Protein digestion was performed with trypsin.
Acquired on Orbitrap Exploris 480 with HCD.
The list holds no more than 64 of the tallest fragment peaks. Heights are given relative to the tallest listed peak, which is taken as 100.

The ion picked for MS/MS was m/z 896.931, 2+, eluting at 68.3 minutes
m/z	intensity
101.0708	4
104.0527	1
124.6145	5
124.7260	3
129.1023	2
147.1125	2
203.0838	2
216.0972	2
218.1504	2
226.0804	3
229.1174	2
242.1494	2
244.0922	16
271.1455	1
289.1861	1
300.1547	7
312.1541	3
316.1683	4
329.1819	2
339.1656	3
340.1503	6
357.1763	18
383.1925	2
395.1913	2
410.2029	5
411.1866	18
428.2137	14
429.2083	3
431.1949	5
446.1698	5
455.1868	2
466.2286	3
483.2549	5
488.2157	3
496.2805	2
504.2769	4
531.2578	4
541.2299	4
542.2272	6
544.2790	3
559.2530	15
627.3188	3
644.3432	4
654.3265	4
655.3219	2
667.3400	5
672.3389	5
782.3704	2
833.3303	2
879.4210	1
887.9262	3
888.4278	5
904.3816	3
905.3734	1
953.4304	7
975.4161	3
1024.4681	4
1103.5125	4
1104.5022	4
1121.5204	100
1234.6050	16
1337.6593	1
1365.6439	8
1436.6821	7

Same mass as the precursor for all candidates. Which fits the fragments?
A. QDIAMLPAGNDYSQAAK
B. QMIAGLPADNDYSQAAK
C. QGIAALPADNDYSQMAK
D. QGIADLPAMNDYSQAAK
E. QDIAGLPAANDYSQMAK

Answer: A, QDIAMLPAGNDYSQAAK. How many b and y ions match? 17 for A, 6 for B, 2 for C, 6 for D and 7 for E.

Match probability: 99%
Ions assigned:
ion	m/z
y1	147.1125
y2	218.1504
y3	289.1861
y5	504.2769
y6	667.3400
y7	782.3704
y9	953.4304
y10	1024.4681
y11	1121.5204
y12	1234.6050
y13	1365.6439
y14	1436.6821
b2	244.0922
b3	357.1763
b4	428.2137
b5	559.2530
b6	672.3389
y1-H2O	129.1023
y11-H2O	1103.5125
y11-NH3	1104.5022
b2-H2O	226.0804
b3-H2O	339.1656
b3-NH3	340.1503
b4-H2O	410.2029
b4-NH3	411.1866
b5-NH3	542.2272
b6-H2O	654.3265
a1	101.0708
a2	216.0972
a3	329.1819
a5	531.2578
a6	644.3432
precursor-H2O(2+)	887.9262
internal AM	203.0838
internal DI	229.1174
internal DIA	300.1547
internal IAM	316.1683
internal DIAM	431.1949
internal PAGND	455.1868
imm(M)	104.0527
precursor-H2O(2+) 13C	888.4278